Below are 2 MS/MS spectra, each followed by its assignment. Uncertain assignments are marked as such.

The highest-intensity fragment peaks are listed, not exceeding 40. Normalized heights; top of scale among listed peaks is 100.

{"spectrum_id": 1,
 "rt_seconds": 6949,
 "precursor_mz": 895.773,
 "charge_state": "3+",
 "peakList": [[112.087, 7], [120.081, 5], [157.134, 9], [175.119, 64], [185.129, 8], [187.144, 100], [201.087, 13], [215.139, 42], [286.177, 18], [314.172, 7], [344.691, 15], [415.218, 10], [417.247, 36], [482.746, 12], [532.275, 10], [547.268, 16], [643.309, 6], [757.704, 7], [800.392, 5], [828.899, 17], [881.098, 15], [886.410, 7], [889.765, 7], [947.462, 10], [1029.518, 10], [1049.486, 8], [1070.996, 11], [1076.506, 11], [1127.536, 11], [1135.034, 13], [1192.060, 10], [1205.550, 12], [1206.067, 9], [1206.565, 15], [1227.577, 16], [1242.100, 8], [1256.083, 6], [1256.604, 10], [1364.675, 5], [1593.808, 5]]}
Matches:
1. ALTELTERDYATVEEFERDLER (75%)
Measured neutral mass: 2684.297 Da
Marked peaks: 175.12: y1 | 417.25: y3 | 532.28: y4 | 344.69: y5^2 | 482.75: y7^2 | 547.27: y8^2 | 828.90: y13^2 | 886.41: y14^2 | 185.13: b2 | 286.18: b3 | 415.22: b4 | 1029.52: b9 | 1364.68: b12 | 1135.03: b19^2 | 800.39: y6-17 | 947.46: y7-17 | 1076.51: y8-17 | 1205.55: y9-17 | 1071.00: y17-17^2 | 1127.54: y18-17^2 | 1192.06: y19-17^2 | 1242.10: y20-18^2 | 157.13: a2 | 889.77: prec-18^3 | 187.14: LT-28 internal | 215.14: LT internal | 112.09: immonium R-17 | 120.08: immonium F

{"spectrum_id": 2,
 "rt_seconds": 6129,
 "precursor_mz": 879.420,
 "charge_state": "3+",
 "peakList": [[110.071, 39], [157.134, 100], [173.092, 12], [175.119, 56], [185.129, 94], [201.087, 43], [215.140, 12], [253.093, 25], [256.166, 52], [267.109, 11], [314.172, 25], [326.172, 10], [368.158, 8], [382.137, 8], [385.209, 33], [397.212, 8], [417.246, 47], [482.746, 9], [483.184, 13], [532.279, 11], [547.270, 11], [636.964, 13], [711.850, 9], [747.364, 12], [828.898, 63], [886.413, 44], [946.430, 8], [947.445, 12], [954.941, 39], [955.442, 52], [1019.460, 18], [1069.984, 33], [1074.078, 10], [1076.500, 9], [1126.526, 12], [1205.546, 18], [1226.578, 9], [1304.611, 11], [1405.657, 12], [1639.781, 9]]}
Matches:
1. ALAELTEHDYATVEEFERDLER (75%)
Measured neutral mass: 2635.238 Da
Marked peaks: 175.12: y1 | 417.25: y3 | 532.28: y4 | 482.75: y7^2 | 547.27: y8^2 | 711.85: y11^2 | 747.36: y12^2 | 828.90: y13^2 | 886.41: y14^2 | 954.94: y15^2 | 1019.46: y16^2 | 1069.98: y17^2 | 1126.53: y18^2 | 1226.58: y20^2 | 185.13: b2 | 256.17: b3 | 385.21: b4 | 1076.50: y8-17 | 1205.55: y9-17 | 1304.61: y10-17 | 1405.66: y11-17 | 946.43: y15-17^2 | 157.13: a2 | 173.09: AT internal | 201.09: AE internal | 215.14: LT internal | 253.09: HD internal | 267.11: EH internal | 314.17: LAE internal | 368.16: TEH internal | 382.14: EHD internal | 483.18: TEHD internal | 110.07: immonium H | 955.44: y15^2+i

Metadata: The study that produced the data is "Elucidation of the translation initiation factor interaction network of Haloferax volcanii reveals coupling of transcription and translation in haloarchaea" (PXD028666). The material is from Haloferax volcanii. Experimental condition: material: cytoplasmic extract, nickel affinity eluate; extract: His6-tag co-affinity isolation, tryptic digest. The peptides result from digestion with trypsin. Instrument and fragmentation method: LTQ Orbitrap Velos, HCD.